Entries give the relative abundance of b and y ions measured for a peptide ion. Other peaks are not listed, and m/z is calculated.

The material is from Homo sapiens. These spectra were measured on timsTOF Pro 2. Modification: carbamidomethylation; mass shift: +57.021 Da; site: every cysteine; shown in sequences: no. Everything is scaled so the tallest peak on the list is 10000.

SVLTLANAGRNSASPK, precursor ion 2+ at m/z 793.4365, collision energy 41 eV
1) 244.166[7344] y2
2) 816.432[10000] y8
3) 1001.512[8052] y10
4) 1072.549[7612] y11
5) 1185.633[3894] y12
6) 1255.675[5752] b13
7) 1286.681[4248] y13

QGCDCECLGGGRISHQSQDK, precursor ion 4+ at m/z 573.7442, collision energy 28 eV
1) 346.118[2595] b3
2) 461.145[3391] b4
3) 471.736[3333] y8^2+
4) 477.230[3040] y4
5) 605.289[1918] y5
6) 606.808[3391] y11^2+
7) 635.318[5430] y12^2+
8) 691.860[10000] y13^2+
9) 750.218[4131] b6
10) 771.876[3157] y14^2+
11) 836.397[3923] y15^2+
12) 910.249[4573] b7
13) 942.464[3040] y8
14) 973.926[4011] y17^2+

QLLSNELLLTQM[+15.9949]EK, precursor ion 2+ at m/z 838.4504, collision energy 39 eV
1) 242.150[10000] b2
2) 423.191[4277] y3
3) 556.309[4912] b5
4) 652.297[7051] y5
5) 685.352[6011] b6
6) 765.381[3816] y6
7) 798.436[6128] b7
8) 878.465[4104] y7
9) 911.520[3699] b8
10) 991.549[2544] y8
11) 1120.592[5029] y9
12) 1321.667[4336] y11
13) 1434.751[4912] y12

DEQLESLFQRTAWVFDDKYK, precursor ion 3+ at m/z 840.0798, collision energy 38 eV
1) 245.077[10000] b2
2) 277.153[9609] y4^2+
3) 373.135[3137] b3
4) 486.219[8726] b4
5) 553.298[3628] y4
6) 615.262[7451] b5
7) 714.867[1078] y11^2+
8) 815.393[8628] y6
9) 852.431[9414] y13^2+
10) 914.462[2059] y7
11) 952.489[10000] y15^2+
12) 1073.552[8037] y17^2+
13) 1100.541[4707] y8

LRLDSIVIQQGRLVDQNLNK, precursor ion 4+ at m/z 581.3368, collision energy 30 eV
1) 261.156[3660] y2
2) 349.713[4927] b6^2+
3) 374.240[2306] y3
4) 399.248[3689] b7^2+
5) 488.283[1989] y4
6) 498.303[1989] b4
7) 550.315[1584] y9^2+
8) 578.825[3892] y10^2+
9) 585.336[4468] b5
10) 616.341[4524] y5
11) 642.855[3025] y11^2+
12) 698.420[8213] b6
13) 706.884[9771] y12^2+
14) 731.368[1959] y6
15) 746.952[2910] b13^2+
16) 763.426[10000] y13^2+
17) 796.486[1787] b14^2+
18) 797.488[7520] b7
19) 812.960[634] y14^2+
20) 853.999[5474] b15^2+
21) 910.572[1729] b8
22) 943.521[519] y8
23) 975.050[3142] b17^2+
24) 1038.631[2421] b9
25) 1284.702[4180] y11

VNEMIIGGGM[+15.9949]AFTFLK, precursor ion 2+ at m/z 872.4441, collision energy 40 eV
1) 260.197[2123] y2
2) 343.161[9243] b3
3) 407.265[4763] y3
4) 474.202[6040] b4
5) 508.313[2406] y4
6) 587.286[10000] b5
7) 655.381[4905] y5
8) 700.370[4763] b6
9) 726.419[4387] y6
10) 757.391[3774] b7
11) 814.413[3774] b8
12) 871.434[3679] b9
13) 873.454[6274] y7
14) 930.475[4812] y8
15) 987.497[3962] y9
16) 1018.470[3159] b10
17) 1044.518[7358] y10
18) 1089.507[2406] b11
19) 1157.602[2878] y11
20) 1236.575[1792] b12
21) 1270.686[3774] y12
22) 1401.727[472] y13